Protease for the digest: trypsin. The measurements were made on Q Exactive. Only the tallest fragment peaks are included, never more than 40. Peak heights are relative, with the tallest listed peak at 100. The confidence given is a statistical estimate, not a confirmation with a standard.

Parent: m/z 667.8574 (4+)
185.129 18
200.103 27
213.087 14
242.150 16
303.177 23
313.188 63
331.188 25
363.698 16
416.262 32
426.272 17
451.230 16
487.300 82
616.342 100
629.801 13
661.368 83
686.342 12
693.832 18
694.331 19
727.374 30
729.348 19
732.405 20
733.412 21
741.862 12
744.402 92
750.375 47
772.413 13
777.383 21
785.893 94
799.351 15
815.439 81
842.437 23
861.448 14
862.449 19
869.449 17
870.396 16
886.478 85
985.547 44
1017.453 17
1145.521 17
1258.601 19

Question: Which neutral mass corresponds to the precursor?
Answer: Result 2667.400 Da; calc: (m/z − 1.00728) × 4.

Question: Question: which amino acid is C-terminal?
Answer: R, arginine.

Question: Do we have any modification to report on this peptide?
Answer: The answer is no.

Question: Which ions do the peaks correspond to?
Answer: y2 +QR (303.177) | y3 +L (416.262) | y4 +A (487.300) | y5 +E (616.342) | y6 +Q (744.402) | y7 +A (815.439) | y8 +A (886.478) | y9 +V (985.547) | b2 +IA (185.129) | b3 +Q (313.188) | b4 +I (426.272) | b12²⁺ (686.342) | b13²⁺ +Q (750.375) | b14²⁺ +A (785.893) | b15²⁺ +I (842.437) | y6-NH3 (727.374) | y6-H2O²⁺ (363.698) | y8-NH3 (869.449) | b13-NH3²⁺ (741.862) | b14-NH3²⁺ (777.383) | int(AQ) (200.103) | int(QI) (242.150)

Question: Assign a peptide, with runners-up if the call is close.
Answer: IAQIQFAQNHYGQAIVAAQEALQR
Confidence: 99%
Other possibilities: n/a